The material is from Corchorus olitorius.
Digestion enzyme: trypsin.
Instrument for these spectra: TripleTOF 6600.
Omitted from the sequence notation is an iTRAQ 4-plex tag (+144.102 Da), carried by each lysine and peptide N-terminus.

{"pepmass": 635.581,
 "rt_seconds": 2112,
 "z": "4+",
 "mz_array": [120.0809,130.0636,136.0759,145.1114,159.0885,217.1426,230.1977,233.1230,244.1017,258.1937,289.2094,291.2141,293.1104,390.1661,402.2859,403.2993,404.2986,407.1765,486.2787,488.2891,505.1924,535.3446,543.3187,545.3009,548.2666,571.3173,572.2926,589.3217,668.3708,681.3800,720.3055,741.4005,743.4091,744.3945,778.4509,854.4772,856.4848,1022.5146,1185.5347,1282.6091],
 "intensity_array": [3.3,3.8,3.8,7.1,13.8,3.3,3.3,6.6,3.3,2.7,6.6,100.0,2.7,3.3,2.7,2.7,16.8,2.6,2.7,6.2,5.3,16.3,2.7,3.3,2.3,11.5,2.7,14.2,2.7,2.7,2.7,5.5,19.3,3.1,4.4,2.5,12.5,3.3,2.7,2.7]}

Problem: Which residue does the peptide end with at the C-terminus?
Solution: That is lysine (K).

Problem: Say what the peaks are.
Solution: 136.0759 immonium Y; 145.1114 intact tag; 230.1977 a1; 258.1937 b1; 291.2141 y1; 293.1104 int(YE); 390.1661 int(PYE); 404.2986 y2; 488.2891 b3; 505.1924 int(PYED); 535.3446 y3; 571.3173 b4-H2O; 589.3217 b4; 668.3708 b5-H2O; 743.4091 b6; 778.4509 y5; 856.4848 b7; 1022.5146 y7; 1185.5347 y8; 1282.6091 y9

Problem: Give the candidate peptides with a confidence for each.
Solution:
1. LTETPGLINSSPYEDGWMIK | secure, 99%

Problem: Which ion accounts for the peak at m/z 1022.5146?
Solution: mz=1022.5146; ion=y7; description=the last 7 residues (EDGWMIK), charge 1+

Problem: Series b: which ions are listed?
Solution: b1, b3, b4, b6 and b7.

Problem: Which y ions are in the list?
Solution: y1, y2, y3, y5, y7, y8 and y9.